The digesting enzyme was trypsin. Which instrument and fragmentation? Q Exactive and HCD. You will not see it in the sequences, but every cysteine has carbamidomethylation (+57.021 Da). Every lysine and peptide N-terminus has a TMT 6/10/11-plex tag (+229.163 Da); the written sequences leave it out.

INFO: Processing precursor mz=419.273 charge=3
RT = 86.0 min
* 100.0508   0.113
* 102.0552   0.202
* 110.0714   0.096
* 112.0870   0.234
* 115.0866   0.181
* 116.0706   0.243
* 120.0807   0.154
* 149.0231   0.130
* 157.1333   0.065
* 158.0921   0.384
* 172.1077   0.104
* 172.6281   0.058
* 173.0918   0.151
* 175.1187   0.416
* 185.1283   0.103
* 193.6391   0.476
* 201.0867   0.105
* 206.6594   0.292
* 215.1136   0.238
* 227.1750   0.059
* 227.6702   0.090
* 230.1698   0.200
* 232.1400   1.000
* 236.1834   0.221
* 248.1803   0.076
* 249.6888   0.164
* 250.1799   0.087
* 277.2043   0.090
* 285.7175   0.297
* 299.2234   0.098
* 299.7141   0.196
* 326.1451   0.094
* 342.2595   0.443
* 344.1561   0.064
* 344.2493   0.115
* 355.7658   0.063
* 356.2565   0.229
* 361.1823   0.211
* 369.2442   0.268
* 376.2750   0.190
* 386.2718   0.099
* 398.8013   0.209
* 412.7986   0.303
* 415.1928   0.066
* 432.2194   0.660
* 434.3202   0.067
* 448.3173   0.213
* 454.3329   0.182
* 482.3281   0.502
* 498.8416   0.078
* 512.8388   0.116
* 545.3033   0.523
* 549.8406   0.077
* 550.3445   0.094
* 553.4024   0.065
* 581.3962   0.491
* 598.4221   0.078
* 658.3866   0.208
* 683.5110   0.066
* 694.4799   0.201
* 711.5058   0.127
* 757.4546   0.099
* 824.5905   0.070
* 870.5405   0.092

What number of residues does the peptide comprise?
Peptide length = 9 residues.

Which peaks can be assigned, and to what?
* 175.1187 = y1 +R
* 232.1400 = y2 +G
* 361.1823 = y3 +E
* 432.2194 = y4 +A
* 545.3033 = y5 +L
* 658.3866 = y6 +L
* 757.4546 = y7 +V
* 870.5405 = y8 +I
* 386.2718 = b1 +R
* 193.6391 = b1++
* 250.1799 = b2++ +I
* 598.4221 = b3 +V
* 299.7141 = b3++
* 711.5058 = b4 +L
* 356.2565 = b4++
* 824.5905 = b5 +L
* 412.7986 = b5++
* 448.3173 = b6++ +A
* 512.8388 = b7++ +E
* 158.0921 = y1-NH3
* 215.1136 = y2-NH3
* 344.1561 = y3-NH3
* 415.1928 = y4-NH3
* 482.3281 = b2-NH3
* 581.3962 = b3-NH3
* 694.4799 = b4-NH3
* 683.5110 = a4
* 157.1333 = int(LA-CO)
* 173.0918 = int(AE-CO)
* 185.1283 = int(LA)
* 201.0867 = int(AE)
* 227.1750 = int(LL)
* 102.0552 = imm E
* 112.0870 = imm R-NH3
* 230.1698 = whole tag

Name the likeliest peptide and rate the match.
RIVLLAEGR
Confidence: 99%